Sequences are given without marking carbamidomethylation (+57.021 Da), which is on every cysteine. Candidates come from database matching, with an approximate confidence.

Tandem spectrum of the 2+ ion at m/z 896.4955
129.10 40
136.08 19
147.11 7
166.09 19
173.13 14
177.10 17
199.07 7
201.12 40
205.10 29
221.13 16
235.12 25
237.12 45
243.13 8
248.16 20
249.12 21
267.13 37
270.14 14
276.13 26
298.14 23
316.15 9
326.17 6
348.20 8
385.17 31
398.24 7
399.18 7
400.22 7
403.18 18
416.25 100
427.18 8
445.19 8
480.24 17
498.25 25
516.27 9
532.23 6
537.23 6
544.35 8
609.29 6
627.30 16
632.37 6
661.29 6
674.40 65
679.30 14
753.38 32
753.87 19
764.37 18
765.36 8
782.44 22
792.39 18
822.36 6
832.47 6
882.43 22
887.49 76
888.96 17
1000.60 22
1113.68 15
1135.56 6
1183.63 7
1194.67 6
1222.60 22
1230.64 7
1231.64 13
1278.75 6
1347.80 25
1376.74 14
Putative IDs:
* EVSEPHILETLKPATK 99%
Modifications: none
Theoretical neutral mass: 1790.9778 Da
Bonds covered: 10 of 15
From protein: Protein SON (SON, P18583)
Position in protein: 195-210
Taxon: Homo sapiens
Observed mass: 1790.976 Da
Residues the ladder does not order: E1-V2, P5-H6, L8-T10, P13-A14
Fragment annotation: 129.10 is y1-H2O | 147.11 is y1 | 201.12 is a2 | 235.12 is PH internal | 243.13 is LE internal | 248.16 is y2 | 270.14 is PAT internal | 298.14 is b3-H2O | 316.15 is b3 | 348.20 is PHI internal | 398.24 is y4-H2O | 416.25 is y4 | 427.18 is b4-H2O | 445.19 is b4 | 544.35 is y5 | 661.29 is b6-H2O | 674.40 is y12^2 | 679.30 is b6 | 782.44 is y14^2 | 792.39 is b7 | 887.49 is p-H2O^2 | 1000.60 is y9 | 1113.68 is y10 | 1135.56 is b10 | 1230.64 is b11-H2O | 1347.80 is y12 | 1376.74 is b12

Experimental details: organism=Homo sapiens. The sample: strain: K562; treatment: none (nuclear proteome); extract: nuclear extract, FASP digest; method: label-free, UPS2 spike-in. Peptides were fragmented with HCD.